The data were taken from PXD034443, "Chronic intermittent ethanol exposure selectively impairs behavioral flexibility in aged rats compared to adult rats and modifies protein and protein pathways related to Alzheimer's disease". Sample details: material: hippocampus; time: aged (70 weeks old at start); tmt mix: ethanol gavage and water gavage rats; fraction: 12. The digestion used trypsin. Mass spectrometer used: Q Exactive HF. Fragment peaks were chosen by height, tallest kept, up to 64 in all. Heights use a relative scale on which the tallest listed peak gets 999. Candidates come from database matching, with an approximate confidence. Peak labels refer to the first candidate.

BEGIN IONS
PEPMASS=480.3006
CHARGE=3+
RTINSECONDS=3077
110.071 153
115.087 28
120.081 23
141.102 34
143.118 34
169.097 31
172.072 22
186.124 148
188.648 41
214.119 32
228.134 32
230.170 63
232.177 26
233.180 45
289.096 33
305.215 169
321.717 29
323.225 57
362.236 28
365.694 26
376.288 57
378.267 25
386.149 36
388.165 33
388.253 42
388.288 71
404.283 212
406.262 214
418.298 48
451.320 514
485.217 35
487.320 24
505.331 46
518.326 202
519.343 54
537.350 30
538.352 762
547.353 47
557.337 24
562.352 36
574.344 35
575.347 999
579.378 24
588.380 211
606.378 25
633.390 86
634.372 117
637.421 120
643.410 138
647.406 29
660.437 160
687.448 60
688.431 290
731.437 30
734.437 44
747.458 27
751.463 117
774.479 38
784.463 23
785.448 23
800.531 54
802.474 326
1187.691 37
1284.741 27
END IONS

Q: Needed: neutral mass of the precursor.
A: 1437.880 Da. Working: subtract the proton mass 1.00728 from the m/z, then multiply by 3.

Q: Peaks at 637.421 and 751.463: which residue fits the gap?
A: gap=114.042; residue=asparagine (N); residue mass=114.043

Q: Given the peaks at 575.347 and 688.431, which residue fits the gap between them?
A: gap=113.084; residue=leucine or isoleucine (L/I); residue mass=113.084

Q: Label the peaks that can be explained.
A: int. NG = 172.072; int. NV-CO = 186.124; int. NV = 214.119; int. IN = 228.134; whole tag = 305.215; a1 = 376.288; b1 = 404.283; y1 = 451.320; b2 = 518.326; y2 = 538.352; a3 = 547.353; b3-H2O = 557.337; b3 = 575.347; y3 = 637.421; a4 = 660.437; b4 = 688.431; y4-NH3 = 734.437; y4 = 751.463; a5 = 774.479; b5-H2O = 784.463; b5-NH3 = 785.448; b5 = 802.474

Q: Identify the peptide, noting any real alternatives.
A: [TMTpro]-VNGINVSK[TMTpro] [high, 99%]

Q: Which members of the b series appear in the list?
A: b1, b2, b3, b4 and b5.

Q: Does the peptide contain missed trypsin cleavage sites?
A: Missed sites: 0.

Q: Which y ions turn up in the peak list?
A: y1, y2, y3 and y4.